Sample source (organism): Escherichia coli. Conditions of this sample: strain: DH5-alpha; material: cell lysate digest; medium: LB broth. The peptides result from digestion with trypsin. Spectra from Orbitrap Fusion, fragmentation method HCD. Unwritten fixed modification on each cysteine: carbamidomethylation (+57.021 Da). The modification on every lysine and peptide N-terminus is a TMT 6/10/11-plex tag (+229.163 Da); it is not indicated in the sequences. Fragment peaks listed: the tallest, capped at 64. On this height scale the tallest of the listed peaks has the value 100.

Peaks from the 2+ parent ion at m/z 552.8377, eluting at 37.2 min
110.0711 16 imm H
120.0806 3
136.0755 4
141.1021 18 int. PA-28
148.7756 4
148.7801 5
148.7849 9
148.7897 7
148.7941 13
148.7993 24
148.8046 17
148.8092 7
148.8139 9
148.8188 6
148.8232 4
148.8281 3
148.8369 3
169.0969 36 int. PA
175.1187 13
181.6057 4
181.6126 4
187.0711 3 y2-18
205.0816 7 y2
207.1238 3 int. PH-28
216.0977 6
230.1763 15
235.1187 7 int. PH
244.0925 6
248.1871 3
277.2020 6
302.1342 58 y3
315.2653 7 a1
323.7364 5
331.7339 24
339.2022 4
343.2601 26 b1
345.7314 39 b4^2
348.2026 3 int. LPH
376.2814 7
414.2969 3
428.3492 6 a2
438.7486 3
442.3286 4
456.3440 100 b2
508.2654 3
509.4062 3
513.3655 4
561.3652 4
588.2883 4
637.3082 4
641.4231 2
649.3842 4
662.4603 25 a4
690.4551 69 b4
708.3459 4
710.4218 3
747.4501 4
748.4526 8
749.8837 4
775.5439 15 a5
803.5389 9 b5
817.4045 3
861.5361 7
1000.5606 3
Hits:
- LLPHIPAD [good, 90%]
Calculated monoisotopic mass: 1103.6542 Da
Mass error: +6.0 ppm
Share of listed intensity explained: 61%
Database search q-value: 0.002
From protein: Tryptophanase (tnaA, Q8XB34)
Location: 367-374
Organism: Escherichia coli
Cleavage: one end was not made by the enzyme